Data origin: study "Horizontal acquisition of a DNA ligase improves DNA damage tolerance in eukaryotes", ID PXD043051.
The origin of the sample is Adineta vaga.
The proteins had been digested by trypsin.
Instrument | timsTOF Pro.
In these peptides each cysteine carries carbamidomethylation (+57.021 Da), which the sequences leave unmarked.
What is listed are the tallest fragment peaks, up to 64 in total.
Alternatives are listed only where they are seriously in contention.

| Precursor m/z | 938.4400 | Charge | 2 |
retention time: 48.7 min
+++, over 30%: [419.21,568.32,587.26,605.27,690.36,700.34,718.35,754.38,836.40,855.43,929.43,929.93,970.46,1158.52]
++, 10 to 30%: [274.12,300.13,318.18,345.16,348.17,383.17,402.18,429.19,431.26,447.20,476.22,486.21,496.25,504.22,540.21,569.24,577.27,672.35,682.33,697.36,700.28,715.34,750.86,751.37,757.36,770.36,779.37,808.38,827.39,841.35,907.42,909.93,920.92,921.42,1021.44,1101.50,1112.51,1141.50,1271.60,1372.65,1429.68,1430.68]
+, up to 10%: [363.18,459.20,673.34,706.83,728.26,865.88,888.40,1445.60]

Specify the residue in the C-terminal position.
K, that is, lysine.

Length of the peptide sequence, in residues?
Its length is 20 residues.

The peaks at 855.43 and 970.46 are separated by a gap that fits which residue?
For a gap of 115.03, the match is aspartate (D), with residue mass 115.03.

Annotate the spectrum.
318.18  y3 +GNK
431.26  y4 +L
568.32  y5 +H
697.36  y6 +E
754.38  y7 +G
855.43  y8 +T
970.46  y9 +D
1101.50  y10 +M
1158.52  y11 +G
1271.60  y12 +L
1372.65  y13 +T
1429.68  y14 +G
715.34  y14^2+
750.86  y15^2+ +A
779.37  y16^2+ +G
836.40  y18^2+ +GG
909.93  y19^2+ +F
447.20  b6
504.22  b7 +G
605.27  b8 +T
718.35  b9 +L
1021.44  b12 +GMD
1445.60  b16
1141.50  y11-NH3
706.83  y14-NH3^2+
770.36  y16-H2O^2+
827.39  y18-H2O^2+
429.19  b6-H2O
486.21  b7-H2O
587.26  b8-H2O
700.34  b9-H2O
757.36  b10-H2O
888.40  b11-H2O
419.21  a6
476.22  a7
577.27  a8
690.36  a9
929.43  prec-H2O^2+
929.93  prec-NH3^2+
751.37  y15^2+ isotope
1430.68  y14 isotope

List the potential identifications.
GFGGGAGTLGMDTGEHLGNK
Chance of being right: 99%